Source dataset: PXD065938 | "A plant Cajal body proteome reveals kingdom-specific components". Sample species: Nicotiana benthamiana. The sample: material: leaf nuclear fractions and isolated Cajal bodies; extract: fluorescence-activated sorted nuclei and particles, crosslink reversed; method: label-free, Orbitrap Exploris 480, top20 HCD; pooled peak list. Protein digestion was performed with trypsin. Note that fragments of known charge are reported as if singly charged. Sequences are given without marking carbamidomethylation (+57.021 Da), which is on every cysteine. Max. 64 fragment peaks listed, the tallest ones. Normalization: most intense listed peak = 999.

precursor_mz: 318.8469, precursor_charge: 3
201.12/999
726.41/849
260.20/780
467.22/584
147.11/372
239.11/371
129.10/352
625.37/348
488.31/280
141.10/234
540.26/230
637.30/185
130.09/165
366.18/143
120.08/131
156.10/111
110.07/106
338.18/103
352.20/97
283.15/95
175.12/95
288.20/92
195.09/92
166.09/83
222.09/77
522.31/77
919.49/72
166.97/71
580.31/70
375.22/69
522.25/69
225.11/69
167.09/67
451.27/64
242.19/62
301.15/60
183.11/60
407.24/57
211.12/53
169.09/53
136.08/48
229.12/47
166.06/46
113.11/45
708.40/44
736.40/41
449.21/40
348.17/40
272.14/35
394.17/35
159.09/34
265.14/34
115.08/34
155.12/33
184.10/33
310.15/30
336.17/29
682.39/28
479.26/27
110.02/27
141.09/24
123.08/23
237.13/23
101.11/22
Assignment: DITHLDLK (99%)
Chemical formula: C42H71N11O14
Mass error: +0.7 ppm
Explained intensity: 68%
Precursor neutral mass: 953.519 Da
Residues the ladder does not order: D1-I2
Explained peaks:
201.12/999 [a2]
726.41/849 [y6]
260.20/780 [y2]
467.22/584 [b4]
147.11/372 [y1]
239.11/371 [int(TH)]
129.10/352 [y1-H2O]
625.37/348 [y5]
488.31/280 [y4]
141.10/234 [unknown]
540.26/230 [unknown]
637.30/185 [unknown]
130.09/165 [y1-NH3]
366.18/143 [int(HLD)]
120.08/131 [unknown]
156.10/111 [unknown]
110.07/106 [imm. H]
338.18/103 [unknown]
352.20/97 [int(ITH)]
283.15/95 [unknown]
175.12/95 [unknown]
288.20/92 [unknown]
195.09/92 [unknown]
166.09/83 [unknown]
222.09/77 [unknown]
522.31/77 [unknown]
919.49/72 [unknown]
166.97/71 [unknown]
580.31/70 [b5]
375.22/69 [y3]
522.25/69 [unknown]
225.11/69 [b4-H2O²⁺]
167.09/67 [unknown]
451.27/64 [unknown]
242.19/62 [y2-H2O]
301.15/60 [unknown]
183.11/60 [unknown]
407.24/57 [unknown]
211.12/53 [int(TH-CO)]
169.09/53 [unknown]
136.08/48 [unknown]
229.12/47 [b2]
166.06/46 [unknown]
113.11/45 [unknown]
708.40/44 [y6-H2O]
736.40/41 [unknown]
449.21/40 [b4-H2O]
348.17/40 [unknown]
272.14/35 [unknown]
394.17/35 [unknown]
159.09/34 [unknown]
265.14/34 [unknown]
115.08/34 [unknown]
155.12/33 [unknown]
184.10/33 [unknown]
310.15/30 [unknown]
336.17/29 [unknown]
682.39/28 [unknown]
479.26/27 [int(HLDL)]
110.02/27 [unknown]
141.09/24 [unknown]
123.08/23 [unknown]
237.13/23 [unknown]
101.11/22 [imm. K]